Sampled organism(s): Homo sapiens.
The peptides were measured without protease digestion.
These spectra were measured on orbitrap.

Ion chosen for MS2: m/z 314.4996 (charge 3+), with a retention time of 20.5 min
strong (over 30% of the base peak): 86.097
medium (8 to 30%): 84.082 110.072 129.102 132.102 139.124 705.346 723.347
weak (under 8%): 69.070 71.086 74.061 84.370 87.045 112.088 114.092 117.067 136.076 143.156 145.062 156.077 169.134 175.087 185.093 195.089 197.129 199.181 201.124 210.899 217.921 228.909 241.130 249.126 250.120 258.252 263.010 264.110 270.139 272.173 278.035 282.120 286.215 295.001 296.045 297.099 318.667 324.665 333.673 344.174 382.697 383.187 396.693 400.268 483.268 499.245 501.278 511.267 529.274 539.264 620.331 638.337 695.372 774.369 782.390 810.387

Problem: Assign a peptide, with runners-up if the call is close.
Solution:
* SGHTRPSSL: 99%

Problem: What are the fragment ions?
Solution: 74.061 immonium T; 86.097 immonium L/I; 110.072 immonium H; 112.088 immonium R-NH3; 114.092 y1-H2O; 117.067 a2; 132.102 y1; 145.062 b2; 185.093 int PS; 195.089 int GH; 201.124 y2-H2O; 264.110 b3-H2O; 270.139 b5++; 282.120 b3; 318.667 b6++; 396.693 b8-H2O++; 539.264 b5; 705.346 b7-H2O; 723.347 b7; 782.390 a8; 810.387 b8